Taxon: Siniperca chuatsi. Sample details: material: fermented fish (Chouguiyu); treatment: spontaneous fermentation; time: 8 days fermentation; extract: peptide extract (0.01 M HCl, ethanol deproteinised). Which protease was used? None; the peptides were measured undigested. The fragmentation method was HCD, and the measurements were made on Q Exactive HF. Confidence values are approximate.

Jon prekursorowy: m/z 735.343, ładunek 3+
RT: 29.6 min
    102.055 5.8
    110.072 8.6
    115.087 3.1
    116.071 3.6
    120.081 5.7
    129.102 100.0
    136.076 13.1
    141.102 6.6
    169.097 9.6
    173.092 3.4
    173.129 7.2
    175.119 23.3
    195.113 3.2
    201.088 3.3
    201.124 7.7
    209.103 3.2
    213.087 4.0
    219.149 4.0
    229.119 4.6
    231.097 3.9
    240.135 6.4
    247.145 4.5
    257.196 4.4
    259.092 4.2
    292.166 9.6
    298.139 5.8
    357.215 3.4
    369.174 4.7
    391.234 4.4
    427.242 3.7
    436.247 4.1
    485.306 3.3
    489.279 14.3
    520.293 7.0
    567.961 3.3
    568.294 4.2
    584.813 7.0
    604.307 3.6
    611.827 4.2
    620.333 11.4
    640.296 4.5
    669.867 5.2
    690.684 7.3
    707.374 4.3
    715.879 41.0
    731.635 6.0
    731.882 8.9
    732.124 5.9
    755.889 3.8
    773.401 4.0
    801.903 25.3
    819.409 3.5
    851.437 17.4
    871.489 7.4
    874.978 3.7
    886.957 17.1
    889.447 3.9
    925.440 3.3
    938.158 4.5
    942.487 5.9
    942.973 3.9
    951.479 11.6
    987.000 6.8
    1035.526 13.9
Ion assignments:
640.296,y11^2
292.166,b2
391.234,b3
925.440,b7
173.092,y2-64
102.055,immonium E
110.072,immonium H
120.081,immonium F
136.076,immonium Y
Sequence: YKVEEEFPDLSKHNNHM[Oxidation]A
Match probability: 0.60
Could also be: none in contention
Measured neutral mass: 2203.007 Da